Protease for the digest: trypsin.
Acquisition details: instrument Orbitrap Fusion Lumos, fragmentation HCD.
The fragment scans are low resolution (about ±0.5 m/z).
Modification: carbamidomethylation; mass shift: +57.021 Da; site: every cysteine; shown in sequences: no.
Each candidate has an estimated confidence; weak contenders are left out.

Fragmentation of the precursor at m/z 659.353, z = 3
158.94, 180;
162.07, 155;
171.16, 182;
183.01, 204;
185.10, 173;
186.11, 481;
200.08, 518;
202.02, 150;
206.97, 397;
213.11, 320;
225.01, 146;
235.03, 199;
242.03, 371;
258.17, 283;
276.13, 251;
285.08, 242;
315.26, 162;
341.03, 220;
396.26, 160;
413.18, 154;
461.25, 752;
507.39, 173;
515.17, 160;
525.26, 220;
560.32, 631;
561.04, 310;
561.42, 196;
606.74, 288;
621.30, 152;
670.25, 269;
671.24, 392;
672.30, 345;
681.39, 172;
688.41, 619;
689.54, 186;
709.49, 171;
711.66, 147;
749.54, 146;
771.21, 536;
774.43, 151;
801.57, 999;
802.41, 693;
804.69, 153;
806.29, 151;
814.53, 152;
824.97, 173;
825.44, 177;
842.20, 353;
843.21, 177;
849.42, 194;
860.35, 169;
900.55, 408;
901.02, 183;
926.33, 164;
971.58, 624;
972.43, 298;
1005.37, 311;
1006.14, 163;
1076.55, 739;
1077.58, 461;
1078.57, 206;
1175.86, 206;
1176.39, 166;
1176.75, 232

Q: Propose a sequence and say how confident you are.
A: AKGPGGTSDAYAVIQVGKEK
Posterior probability: 0.99

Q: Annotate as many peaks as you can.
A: 276.13 [y2], 461.25 [y4], 560.32 [y5], 688.41 [y6], 801.57 [y7], 900.55 [y8], 971.58 [y9], 860.35 [y17 2+], 200.08 [b2], 285.08 [b7 2+], 771.21 [b9], 1005.37 [b11], 1076.55 [b12], 258.17 [y2-H2O], 774.43 [y15-H2O 2+], 749.54 [b16-H2O 2+], 689.54 [y6 13C], 972.43 [y9 13C], 1077.58 [b12 13C]

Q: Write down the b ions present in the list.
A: b2, b7, b9, b11 and b12.

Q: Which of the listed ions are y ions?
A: y2, y4, y5, y6, y7, y8, y9 and y17.

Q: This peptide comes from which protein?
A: Rab11 family-interacting protein 1 (RAB11FIP1, Q6WKZ4), residues 32 to 51.

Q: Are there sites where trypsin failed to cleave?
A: 2 (after K2 and K18).